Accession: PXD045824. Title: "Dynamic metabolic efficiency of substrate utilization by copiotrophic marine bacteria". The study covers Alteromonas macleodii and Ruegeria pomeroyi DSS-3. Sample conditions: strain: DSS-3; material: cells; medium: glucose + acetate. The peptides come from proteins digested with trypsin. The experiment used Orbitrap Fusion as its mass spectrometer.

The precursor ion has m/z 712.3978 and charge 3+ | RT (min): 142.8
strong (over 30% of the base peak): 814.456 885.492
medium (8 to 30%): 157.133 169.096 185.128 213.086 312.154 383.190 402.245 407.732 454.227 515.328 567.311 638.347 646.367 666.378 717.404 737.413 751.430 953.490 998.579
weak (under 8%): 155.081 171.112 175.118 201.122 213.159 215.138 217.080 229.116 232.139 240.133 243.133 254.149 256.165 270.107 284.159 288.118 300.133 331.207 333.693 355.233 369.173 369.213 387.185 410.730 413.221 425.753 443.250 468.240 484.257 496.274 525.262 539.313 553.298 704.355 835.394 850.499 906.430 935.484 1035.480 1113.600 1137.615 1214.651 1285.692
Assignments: a2 (157.133); AP internal (169.096); VA internal (171.112); y1 (175.118); b2 (185.128); DI-CO internal (201.122); PD internal (213.086); IV internal (213.159); TD internal (217.080); DI internal (229.116); y2 (232.139); APA internal (240.133); AAI internal (256.165); ATD-H2O internal (270.107); ATD internal (288.118); PDV internal (312.154); y3 (331.207); VAAI internal (355.233); APDV internal (383.190); VATD internal (387.185); y4 (402.245); y8²⁺ (407.732); PAML internal (413.221); y9²⁺ (443.250); PDVAA internal (454.227); PAMLA internal (484.257); b5 (496.274); y5 (515.328); a6 (539.313); b6 (567.311); b7 (638.347); y6 (646.367); y7 (717.404); b8 (751.430); y8 (814.456); b9 (850.499); y9 (885.492); y10 (998.579); y11 (1113.600); b12 (1137.615); y12 (1214.651); y13 (1285.692)
Best candidate: LAPDVAAIVATDIAPAMLAVGR, 99%
PTMs: none
Precursor error: -4.9 ppm
Intensity explained: 82%
Protein match: Methyltransferase, UbiE/COQ5 family (SPO3491, Q5LMS1)
Species: Ruegeria pomeroyi
Neutral mass: 2134.172 Da
Stretches of unproven order: L1-A2, P3-V5